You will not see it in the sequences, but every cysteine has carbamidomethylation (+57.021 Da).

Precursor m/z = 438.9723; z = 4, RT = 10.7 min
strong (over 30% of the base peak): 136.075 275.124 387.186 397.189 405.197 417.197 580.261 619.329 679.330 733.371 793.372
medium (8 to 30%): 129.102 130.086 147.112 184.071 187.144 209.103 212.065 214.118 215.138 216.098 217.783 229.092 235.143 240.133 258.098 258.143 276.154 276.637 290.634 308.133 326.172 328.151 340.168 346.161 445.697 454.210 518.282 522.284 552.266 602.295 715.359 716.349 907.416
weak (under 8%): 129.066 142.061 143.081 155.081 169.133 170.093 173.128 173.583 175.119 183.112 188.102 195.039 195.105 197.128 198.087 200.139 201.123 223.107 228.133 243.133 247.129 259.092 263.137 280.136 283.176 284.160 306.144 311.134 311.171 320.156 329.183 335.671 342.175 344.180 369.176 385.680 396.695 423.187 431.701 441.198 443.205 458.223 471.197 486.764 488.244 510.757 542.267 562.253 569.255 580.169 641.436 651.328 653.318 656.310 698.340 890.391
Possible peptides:
#1 HHAAYVNNLNTIEEK, firm, 99%
Formula: C76H117N23O25
Theoretical neutral mass: 1751.8591 Da
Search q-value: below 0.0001
Measured neutral mass: 1751.860 Da
Annotated peaks: {"129.102": "y1-H2O", "130.086": "y1-NH3", "136.075": "imm. Y", "143.081": "internal-AA", "147.112": "y1", "173.583": "b3 2+", "187.144": "internal-TI-CO", "188.102": "internal-NT-CO", "197.128": "internal-TI-H2O", "198.087": "internal-NT-H2O", "200.139": "internal-NL-CO", "209.103": "b4 2+", "214.118": "internal-VN", "215.138": "internal-TI", "216.098": "internal-NT", "228.133": "internal-NL", "229.092": "internal-NN", "235.143": "internal-YV-CO", "243.133": "internal-IE", "247.129": "a2", "258.143": "y2-H2O", "259.092": "internal-EE", "263.137": "internal-YV", "275.124": "b2", "276.154": "y2", "290.634": "b5 2+", "306.144": "internal-AAY", "311.171": "internal-LNT-H2O", "326.172": "internal-TIE-H2O", "328.151": "b3-H2O", "329.183": "internal-LNT", "340.168": "b6 2+", "342.175": "internal-NNL", "344.180": "internal-TIE", "346.161": "b3", "387.186": "y3-H2O", "397.189": "b7 2+", "405.197": "y3", "417.197": "b4", "443.205": "internal-HAAY", "445.697": "b8-NH3 2+", "454.210": "b8 2+", "458.223": "internal-NTIE", "510.757": "b9 2+", "518.282": "y4", "552.266": "a5", "562.253": "b5-H2O", "580.261": "b5", "602.295": "y5-NH3", "619.329": "y5", "679.330": "b6", "715.359": "y6-H2O", "716.349": "y6-NH3", "733.371": "y6", "793.372": "b7", "890.391": "b8-NH3", "907.416": "b8"}

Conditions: Species of origin: Canis lupus lupus. The study tests whether an injectable silk fibroin hydrogel containing magnetic nanohydroxyapatite and/or osteogenic growth peptide promotes osteogenic differentiation of canine periodontal ligament stem cells. Proteomics of cells cultured with the different hydrogel formulations was used to identify the signalling pathways involved. Sample details: material: periodontal ligament stem cells. The proteins underwent trypsin digestion. For these measurements the instrument was Q Exactive.